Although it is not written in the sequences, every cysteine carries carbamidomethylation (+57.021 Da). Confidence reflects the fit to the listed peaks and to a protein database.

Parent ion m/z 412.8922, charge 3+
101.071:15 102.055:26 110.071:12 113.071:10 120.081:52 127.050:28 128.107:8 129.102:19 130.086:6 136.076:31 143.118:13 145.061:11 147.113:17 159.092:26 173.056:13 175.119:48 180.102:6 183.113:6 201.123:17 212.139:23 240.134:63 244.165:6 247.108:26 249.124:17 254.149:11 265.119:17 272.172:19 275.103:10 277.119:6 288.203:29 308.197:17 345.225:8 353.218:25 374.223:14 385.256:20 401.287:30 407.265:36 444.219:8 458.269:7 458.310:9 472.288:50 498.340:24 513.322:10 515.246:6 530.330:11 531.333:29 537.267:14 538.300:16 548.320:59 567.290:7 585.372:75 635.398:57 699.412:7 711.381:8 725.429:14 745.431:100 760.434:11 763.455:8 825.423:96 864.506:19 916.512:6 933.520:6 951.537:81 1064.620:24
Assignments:
- 175.12: y1
- 272.17: y2
- 385.26: y3
- 498.34: y4
- 635.40: y5
- 763.46: y6
- 864.51: y7
- 951.54: y8
- 1064.62: y9
- 173.06: b2
- 933.52: y8-18
- 145.06: a2
- 101.07: imm. Q
- 110.07: imm. H
Candidate: GDLSTQHILPR (prob. 0.90)
Precursor mass error: -6.0 ppm
Matched intensity: 24%
Backbone bonds with an ion: 9 of 10
Precursor neutral mass: 1235.655 Da
Order not shown by the fragments: G1-D2

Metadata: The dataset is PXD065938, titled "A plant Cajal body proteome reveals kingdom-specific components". The sample material stems from Nicotiana benthamiana. Sample conditions: material: leaf nuclear fractions and isolated Cajal bodies; extract: fluorescence-activated sorted nuclei and particles, crosslink reversed; method: label-free, Orbitrap Exploris 480, top20 HCD; pooled peak list. The digestion used trypsin. Multiply charged fragments may be listed at their singly charged m/z, since the data were charge-deconvoluted.